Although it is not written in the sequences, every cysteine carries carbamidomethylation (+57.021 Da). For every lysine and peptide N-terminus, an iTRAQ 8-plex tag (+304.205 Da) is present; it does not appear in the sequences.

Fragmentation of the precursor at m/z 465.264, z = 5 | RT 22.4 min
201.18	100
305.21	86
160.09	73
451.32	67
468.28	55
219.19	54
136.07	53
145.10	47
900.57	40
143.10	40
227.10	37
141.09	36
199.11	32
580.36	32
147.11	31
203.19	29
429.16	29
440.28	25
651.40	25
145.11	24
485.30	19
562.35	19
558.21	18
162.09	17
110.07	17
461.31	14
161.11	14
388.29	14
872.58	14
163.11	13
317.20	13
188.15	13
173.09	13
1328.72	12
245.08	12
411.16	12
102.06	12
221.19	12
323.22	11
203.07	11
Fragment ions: 451.32 y1 | 580.36 y2 | 651.40 y3 | 468.28 b1 | 900.57 b2 | 1328.72 b6 | 562.35 y2-H2O | 317.20 y3-H2O^2+ | 440.28 a1 | 872.58 a2 | 558.21 internal PESDE | 102.06 imm E | 136.07 imm Y | 305.21 whole tag
What it could be:
1) YKPESDELTAEK (confidence 99%)
PTMs: only the fixed ones; Chemical formula: C82[13C]21H168N23[15N]3O33; Intensity explained: 39%; Cleavages seen: 6 of 11; Precursor neutral mass: 2321.284 Da

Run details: The origin of the sample is Mus musculus. Sample conditions: material: cultured fibroblast cells; time: 24 h treatment; medium: DMEM with 10% fetal bovine serum; mixed in run: normal NIH-3T3 and Ras-transformed NIH-3T3 cells treated with vehicle (DMSO), geldanamycin, PU-H71 or pochoxime A. Proteolytic enzyme: trypsin. Spectra from TripleTOF 5600.